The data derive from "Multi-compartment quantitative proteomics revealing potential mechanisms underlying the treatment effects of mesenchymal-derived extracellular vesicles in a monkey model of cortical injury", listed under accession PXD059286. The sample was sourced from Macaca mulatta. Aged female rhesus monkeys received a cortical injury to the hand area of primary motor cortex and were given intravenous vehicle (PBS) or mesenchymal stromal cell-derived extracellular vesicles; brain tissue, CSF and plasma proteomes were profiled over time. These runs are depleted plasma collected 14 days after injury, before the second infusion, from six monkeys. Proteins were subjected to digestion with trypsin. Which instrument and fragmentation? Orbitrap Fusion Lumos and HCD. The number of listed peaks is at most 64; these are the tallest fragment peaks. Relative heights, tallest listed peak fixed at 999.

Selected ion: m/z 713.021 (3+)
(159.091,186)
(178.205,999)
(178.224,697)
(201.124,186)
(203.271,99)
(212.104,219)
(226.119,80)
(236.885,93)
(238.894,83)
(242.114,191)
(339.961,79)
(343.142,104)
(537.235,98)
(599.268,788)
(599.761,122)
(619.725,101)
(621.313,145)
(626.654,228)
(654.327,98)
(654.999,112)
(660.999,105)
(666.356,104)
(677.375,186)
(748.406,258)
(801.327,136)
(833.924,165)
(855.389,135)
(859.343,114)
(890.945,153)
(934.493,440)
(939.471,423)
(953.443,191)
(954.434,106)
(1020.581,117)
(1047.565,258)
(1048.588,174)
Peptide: ASTPNGYDNGIIWATWKSR 90%
Modifications: none
Chemical formula: C96H141N27O29
Theoretical neutral mass: 2136.0389 Da
Matched intensity: 29%
Backbone bonds with an ion: 6 of 18
Measured neutral mass: 2136.041 Da
Fragment annotation: 159.091: W immonium | 242.114: b3-H2O | 626.654: y16(3+) | 677.375: y5 | 748.406: y6 | 833.924: y14(2+) | 890.945: y15(2+) | 934.493: y7 | 939.471: y16(2+)